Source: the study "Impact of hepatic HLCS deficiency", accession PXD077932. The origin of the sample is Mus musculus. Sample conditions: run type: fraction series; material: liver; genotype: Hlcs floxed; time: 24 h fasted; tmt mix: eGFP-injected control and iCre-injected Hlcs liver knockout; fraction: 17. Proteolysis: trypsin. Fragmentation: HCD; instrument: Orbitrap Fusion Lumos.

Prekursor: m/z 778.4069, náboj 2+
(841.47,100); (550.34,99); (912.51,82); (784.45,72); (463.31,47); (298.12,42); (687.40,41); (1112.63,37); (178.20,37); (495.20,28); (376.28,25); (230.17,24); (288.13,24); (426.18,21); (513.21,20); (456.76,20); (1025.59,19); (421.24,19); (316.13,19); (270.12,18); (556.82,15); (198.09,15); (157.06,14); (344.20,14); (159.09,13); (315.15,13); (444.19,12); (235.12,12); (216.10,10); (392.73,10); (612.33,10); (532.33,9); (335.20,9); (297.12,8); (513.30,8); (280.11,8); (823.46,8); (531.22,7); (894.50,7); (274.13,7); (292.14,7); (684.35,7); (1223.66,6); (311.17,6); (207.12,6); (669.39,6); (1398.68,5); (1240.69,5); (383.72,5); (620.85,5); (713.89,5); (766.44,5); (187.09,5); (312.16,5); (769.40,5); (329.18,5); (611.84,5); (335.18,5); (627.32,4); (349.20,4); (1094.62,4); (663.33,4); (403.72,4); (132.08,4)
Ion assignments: 376.28 [y1 +K[TMT6plex]]; 463.31 [y2 +S]; 550.34 [y3 +S]; 687.40 [y4 +H]; 784.45 [y5 +P]; 841.47 [y6 +G]; 421.24 [y6^2]; 912.51 [y7 +A]; 456.76 [y7^2]; 1025.59 [y8 +L]; 513.30 [y8^2]; 1112.63 [y9 +S]; 556.82 [y9^2]; 1240.69 [y10 +Q]; 620.85 [y10^2]; 713.89 [y11^2 +W]; 316.13 [b2 +EW]; 444.19 [b3 +Q]; 531.22 [b4 +S]; 532.33 [y3-18]; 669.39 [y4-18]; 766.44 [y5-18]; 823.46 [y6-18]; 894.50 [y7-18]; 1094.62 [y9-18]; 1223.66 [y10-17]; 611.84 [y10-18^2]; 612.33 [y10-17^2]; 298.12 [b2-18]; 426.18 [b3-18]; 513.21 [b4-18]; 288.13 [a2]; 769.40 [p-18^2]; 198.09 [int QS-18]; 207.12 [int PH-28]; 216.10 [int QS]; 235.12 [int PH]; 292.14 [int GPH]; 311.17 [int QSL-18]; 315.15 [int WQ]; 329.18 [int QSL]; 159.09 [immonium W]; 230.17 [whole tag]
Ranking: {"EWQSLAGPHSSK[TMT6plex]": "99%"}
Mods: a TMT 6/10/11-plex tag on K12; Precursor error: -0.1 ppm; Share of listed intensity explained: 82%; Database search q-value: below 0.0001; Protein's organism: Mus musculus; Neutral mass: 1554.799 Da